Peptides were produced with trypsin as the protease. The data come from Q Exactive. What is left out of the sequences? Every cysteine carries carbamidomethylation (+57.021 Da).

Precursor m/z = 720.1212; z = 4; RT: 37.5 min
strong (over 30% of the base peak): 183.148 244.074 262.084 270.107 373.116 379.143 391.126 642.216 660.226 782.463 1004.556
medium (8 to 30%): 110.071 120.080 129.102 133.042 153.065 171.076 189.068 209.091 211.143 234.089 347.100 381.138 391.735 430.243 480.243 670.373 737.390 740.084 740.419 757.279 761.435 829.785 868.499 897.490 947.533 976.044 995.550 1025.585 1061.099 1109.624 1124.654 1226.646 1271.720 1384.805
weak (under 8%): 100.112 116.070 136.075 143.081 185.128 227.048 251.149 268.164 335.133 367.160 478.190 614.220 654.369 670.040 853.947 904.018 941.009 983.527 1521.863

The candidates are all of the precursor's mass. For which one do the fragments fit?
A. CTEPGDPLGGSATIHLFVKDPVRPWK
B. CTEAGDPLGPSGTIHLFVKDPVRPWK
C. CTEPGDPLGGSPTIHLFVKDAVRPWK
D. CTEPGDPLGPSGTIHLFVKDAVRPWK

Which one? A, CTEPGDPLGGSATIHLFVKDPVRPWK.

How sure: 0.99
Ion assignments: 110.071 imm. H | 120.080 imm. F | 129.102 y1-H2O | 133.042 a1 | 183.148 int(PL-CO) | 211.143 int(PL) | 234.089 a2 | 244.074 b2-H2O | 251.149 int(IH) | 262.084 b2 | 268.164 int(PLG) | 270.107 int(PGD) | 367.160 int(PGDP) | 373.116 b3-H2O | 391.126 b3 | 391.735 y6²⁺ | 430.243 y3 | 480.243 int(PGDPL) | 642.216 b6-H2O | 660.226 b6 | 670.040 y18³⁺ | 670.373 y18³⁺ 13C | 740.084 y20³⁺ | 740.419 y20³⁺ 13C | 757.279 b7 | 761.435 y12²⁺ | 782.463 y6 | 829.785 y23³⁺ | 868.499 y14²⁺ | 897.490 y7 | 904.018 y15²⁺ | 947.533 y16²⁺ | 976.044 y17²⁺ | 995.550 y18-H2O²⁺ | 1004.556 y18²⁺ | 1025.585 y8 | 1061.099 y19²⁺ | 1109.624 y20²⁺ | 1124.654 y9 | 1271.720 y10 | 1384.805 y11 | 1521.863 y12